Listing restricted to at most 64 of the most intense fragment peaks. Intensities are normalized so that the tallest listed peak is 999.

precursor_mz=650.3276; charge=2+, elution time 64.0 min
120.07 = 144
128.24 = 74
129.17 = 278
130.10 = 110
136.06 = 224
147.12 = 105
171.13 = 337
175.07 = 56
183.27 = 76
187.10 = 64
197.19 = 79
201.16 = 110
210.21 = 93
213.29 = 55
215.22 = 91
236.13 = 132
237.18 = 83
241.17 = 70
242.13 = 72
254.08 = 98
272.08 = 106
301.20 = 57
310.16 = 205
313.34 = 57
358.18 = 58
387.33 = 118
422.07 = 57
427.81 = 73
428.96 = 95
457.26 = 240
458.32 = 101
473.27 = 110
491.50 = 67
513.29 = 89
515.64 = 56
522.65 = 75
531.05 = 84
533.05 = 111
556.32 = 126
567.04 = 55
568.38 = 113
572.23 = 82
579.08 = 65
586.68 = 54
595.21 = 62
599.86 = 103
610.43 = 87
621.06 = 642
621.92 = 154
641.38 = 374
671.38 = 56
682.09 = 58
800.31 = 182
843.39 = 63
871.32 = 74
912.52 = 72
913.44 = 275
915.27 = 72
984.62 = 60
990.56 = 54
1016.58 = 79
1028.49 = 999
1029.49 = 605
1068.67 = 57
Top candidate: (ac)-TKDIEDVFYK 0.70; TK(ac)DIEDVFYK 0.15
The peaks do not settle the modification site.
Labelled peaks under the best match:
* 120.07 = imm F
* 129.17 = y1-H2O
* 136.06 = imm Y
* 147.12 = y1
* 254.08 = b2-H2O
* 272.08 = b2
* 310.16 = y2
* 387.33 = b3
* 457.26 = y3
* 458.32 = y3 13C
* 556.32 = y4
* 641.38 = precursor-H2O++
* 671.38 = y5
* 800.31 = y6
* 843.39 = b7
* 913.44 = y7
* 990.56 = b8
* 1028.49 = y8
* 1029.49 = y8 13C

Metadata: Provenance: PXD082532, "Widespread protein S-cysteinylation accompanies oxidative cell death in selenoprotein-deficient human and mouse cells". Species in the dataset: Homo sapiens and Mus musculus. Proteolytic enzyme: trypsin. Fragmentation: HCD; instrument: Orbitrap Fusion Lumos. The fragment scans are low resolution (about ±0.5 m/z).